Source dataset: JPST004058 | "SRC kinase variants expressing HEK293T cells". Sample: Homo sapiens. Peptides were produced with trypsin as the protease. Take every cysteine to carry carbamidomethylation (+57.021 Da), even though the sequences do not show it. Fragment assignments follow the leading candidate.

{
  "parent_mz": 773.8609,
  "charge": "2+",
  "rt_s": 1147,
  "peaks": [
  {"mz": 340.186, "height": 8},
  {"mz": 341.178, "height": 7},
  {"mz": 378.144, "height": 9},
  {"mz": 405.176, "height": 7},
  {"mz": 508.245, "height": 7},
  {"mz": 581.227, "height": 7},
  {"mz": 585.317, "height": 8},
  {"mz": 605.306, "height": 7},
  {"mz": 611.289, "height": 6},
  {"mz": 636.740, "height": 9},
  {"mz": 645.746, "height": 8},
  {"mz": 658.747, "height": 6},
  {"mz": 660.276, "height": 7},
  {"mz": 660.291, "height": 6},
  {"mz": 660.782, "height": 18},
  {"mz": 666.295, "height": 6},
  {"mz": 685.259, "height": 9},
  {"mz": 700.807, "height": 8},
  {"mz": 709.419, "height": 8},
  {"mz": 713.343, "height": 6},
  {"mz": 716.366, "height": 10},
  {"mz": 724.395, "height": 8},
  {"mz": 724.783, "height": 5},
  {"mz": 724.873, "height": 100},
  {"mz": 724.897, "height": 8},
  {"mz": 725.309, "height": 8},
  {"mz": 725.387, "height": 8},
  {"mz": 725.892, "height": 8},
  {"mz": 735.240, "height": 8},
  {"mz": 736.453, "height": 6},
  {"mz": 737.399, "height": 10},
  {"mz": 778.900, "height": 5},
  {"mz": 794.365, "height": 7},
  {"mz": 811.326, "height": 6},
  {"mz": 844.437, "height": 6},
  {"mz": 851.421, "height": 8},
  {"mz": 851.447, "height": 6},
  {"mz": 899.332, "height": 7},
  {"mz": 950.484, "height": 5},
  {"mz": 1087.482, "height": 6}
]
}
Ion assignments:
b3-NH3	340.186
y3-H2O	341.178
b5-H2O	605.306
y11-H3PO4++	611.289
y11++	660.276
b12++	700.807
y7-H3PO4	713.343
parent-H3PO4++	724.873
y7	811.326
b7	851.421
b8	950.484
Suggested sequence: VKEEHLDVAS[Phospho]PDK (prob. 0.90)
Modified residues: phosphorylation on S10
Formula: C63H104N17O26P
Monoisotopic mass: 1545.7076 Da
Mass error: -0.2 ppm
Cleavages seen: 5 of 12
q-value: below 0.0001
Neutral mass: 1545.707 Da